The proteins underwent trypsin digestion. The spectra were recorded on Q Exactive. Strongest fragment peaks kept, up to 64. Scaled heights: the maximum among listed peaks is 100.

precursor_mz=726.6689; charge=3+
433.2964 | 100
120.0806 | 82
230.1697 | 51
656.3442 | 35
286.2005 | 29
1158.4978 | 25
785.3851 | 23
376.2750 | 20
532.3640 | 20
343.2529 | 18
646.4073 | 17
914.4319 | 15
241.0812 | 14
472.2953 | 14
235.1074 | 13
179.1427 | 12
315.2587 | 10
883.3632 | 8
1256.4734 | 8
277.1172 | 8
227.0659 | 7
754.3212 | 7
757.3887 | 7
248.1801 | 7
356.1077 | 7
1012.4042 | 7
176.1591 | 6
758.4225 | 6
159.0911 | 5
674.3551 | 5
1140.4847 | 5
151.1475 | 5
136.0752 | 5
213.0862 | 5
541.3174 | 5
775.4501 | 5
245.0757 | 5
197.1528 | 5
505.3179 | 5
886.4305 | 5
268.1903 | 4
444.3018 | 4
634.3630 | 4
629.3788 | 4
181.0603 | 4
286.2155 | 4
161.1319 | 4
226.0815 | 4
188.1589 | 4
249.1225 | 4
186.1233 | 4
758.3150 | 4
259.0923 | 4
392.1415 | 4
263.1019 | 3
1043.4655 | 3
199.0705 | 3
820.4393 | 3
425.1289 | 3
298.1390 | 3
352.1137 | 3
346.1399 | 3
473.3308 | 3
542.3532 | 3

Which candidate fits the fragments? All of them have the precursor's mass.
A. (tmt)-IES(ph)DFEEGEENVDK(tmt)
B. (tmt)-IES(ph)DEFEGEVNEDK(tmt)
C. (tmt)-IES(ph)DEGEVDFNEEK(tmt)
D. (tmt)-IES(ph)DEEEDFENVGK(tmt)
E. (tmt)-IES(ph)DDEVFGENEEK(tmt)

D, that is, (tmt)-IES(ph)DEEEDFENVGK(tmt). Series b and y, matched ions: 4 for A, 5 for B, 7 for C, 11 for D and 6 for E.

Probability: 99%
Identified fragments: 376.2750 y1 +K(tmt); 433.2964 y2 +G; 532.3640 y3 +V; 646.4073 y4 +N; 775.4501 y5 +E; 343.2529 b1 +(tmt)-I; 472.2953 b2 +E; 754.3212 b4 +S(ph)D; 883.3632 b5 +E; 1012.4042 b6 +E; 1256.4734 b8 +ED; 629.3788 y4-NH3; 758.4225 y5-NH3; 541.3174 b3-H3PO4; 656.3442 b4-H3PO4; 785.3851 b5-H3PO4; 914.4319 b6-H3PO4; 1043.4655 b7-H3PO4; 1158.4978 b8-H3PO4; 315.2587 a1; 444.3018 a2; 227.0659 int(DE-H2O); 235.1074 int(DF-CO); 241.0812 int(EE-H2O); 245.0757 int(DE); 249.1225 int(FE-CO); 259.0923 int(EE); 263.1019 int(DF); 277.1172 int(FE); 392.1415 int(EDF); 120.0806 Imm-F; 230.1697 cleaved tag